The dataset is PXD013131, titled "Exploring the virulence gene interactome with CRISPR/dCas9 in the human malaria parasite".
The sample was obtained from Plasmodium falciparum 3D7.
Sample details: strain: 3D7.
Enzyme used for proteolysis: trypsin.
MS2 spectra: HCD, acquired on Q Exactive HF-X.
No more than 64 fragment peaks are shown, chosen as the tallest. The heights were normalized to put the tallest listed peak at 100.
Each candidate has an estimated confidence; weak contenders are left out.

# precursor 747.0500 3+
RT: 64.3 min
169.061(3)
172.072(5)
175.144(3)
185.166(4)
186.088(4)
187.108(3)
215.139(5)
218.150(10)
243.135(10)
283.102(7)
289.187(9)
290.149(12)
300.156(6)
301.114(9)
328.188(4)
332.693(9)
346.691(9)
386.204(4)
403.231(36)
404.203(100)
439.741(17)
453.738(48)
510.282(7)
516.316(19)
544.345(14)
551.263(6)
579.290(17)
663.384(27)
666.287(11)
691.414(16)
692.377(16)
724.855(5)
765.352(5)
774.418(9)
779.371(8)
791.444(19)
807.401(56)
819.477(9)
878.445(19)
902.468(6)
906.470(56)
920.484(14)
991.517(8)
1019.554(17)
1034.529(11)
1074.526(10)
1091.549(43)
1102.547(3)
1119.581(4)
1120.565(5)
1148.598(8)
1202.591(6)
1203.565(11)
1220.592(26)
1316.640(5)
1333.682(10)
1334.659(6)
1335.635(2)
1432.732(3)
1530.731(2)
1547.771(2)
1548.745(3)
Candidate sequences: unknown
Measured neutral mass: 2238.128 Da